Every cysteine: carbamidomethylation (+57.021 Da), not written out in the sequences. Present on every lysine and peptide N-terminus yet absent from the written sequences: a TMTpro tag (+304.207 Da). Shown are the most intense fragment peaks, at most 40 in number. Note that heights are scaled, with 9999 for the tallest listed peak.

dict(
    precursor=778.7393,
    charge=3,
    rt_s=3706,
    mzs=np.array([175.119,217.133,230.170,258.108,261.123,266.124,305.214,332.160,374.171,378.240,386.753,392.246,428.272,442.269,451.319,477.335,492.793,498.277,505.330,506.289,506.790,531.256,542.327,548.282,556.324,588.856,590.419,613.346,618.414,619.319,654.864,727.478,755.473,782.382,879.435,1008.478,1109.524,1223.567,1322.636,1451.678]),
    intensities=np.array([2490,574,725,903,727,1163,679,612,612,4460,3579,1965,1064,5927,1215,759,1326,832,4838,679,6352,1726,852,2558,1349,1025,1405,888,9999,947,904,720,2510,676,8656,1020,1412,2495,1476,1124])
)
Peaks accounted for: 175.119 -> y_1 +R, 548.282 -> y_4 +PFE, 619.319 -> y_5 +A, 782.382 -> y_6 +Y, 879.435 -> y_7 +P, 1008.478 -> y_8 +E, 1109.524 -> y_9 +T, 1223.567 -> y_10 +N, 1322.636 -> y_11 +V, 1451.678 -> y_12 +E, 392.246 -> b_1 +S, 505.330 -> b_2 +L, 618.414 -> b_3 +I, 755.473 -> b_4 +H, 378.240 -> b_4++, 442.269 -> b_5++ +Q, 506.790 -> b_6++ +E, 556.324 -> b_7++ +V, 613.346 -> b_8++ +N, 531.256 -> y_4-NH3, 498.277 -> b_6-NH3++, 654.864 -> b_9-H2O++, 477.335 -> a_2, 590.419 -> a_3, 727.478 -> a_4, 258.108 -> QE internal, 261.123 -> PY internal, 266.124 -> HQ internal, 332.160 -> PYA internal, 374.171 -> PFE internal, 305.214 -> whole tag
Proposed peptide: SLIHQEVNTEPYAPFER 0.99
Modifications: only the fixed ones
Precursor error: -0.7 ppm
Bond coverage: 14 of 16
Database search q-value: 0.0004
Residues the ladder does not order: P14-E16

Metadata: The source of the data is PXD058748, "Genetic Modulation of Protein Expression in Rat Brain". Organism of origin: Rattus norvegicus. The sample: material: whole brain. Proteins were digested with trypsin. Mass spectrometer: Orbitrap Fusion. Fragmentation method: HCD.